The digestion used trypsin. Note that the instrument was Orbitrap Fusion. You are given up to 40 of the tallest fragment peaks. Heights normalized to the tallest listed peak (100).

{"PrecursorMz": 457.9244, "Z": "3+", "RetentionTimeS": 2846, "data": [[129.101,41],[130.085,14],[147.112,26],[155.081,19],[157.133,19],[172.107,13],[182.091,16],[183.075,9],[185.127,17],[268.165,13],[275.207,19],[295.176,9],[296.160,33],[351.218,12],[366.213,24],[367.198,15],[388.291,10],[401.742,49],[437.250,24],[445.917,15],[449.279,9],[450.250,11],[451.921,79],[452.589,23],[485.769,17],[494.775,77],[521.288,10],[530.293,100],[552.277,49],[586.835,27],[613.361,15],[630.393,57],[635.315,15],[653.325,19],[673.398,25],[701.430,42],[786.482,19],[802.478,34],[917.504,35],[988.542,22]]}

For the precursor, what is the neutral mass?
1370.751 Da = 3 × (m/z − 1.00728).

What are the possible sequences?
QALAADTANQLKK (very strong)

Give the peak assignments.
y_10++ at 530.293; parent-H2O+++ at 451.921; y_9++ at 494.775; y_5 at 630.393; y_7++ at 401.742; b_6-H2O at 552.277; y_6 at 701.430; y_1-H2O at 129.101; y_8 at 917.504; y_7 at 802.478; b_3-NH3 at 296.160; y_11++ at 586.835; y_1 at 147.112; b_5-H2O at 437.250; b_4-H2O at 366.213; y_9 at 988.542; y_2 at 275.207; b_7-H2O at 653.325; internal AL-CO at 157.133; y_9-H2O++ at 485.769; internal AL at 185.127; b_2-H2O at 182.091; b_4-NH3 at 367.198; y_5-NH3 at 613.361; y_1-NH3 at 130.085; a_2 at 172.107; y_6++ at 351.218; y_8-H2O++ at 450.250; y_10-H2O++ at 521.288; y_3 at 388.291; b_3-H2O at 295.176; b_2-NH3 at 183.075

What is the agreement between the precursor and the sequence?
Taking 457.9245 as the calculated m/z, the error equals -0.3 ppm.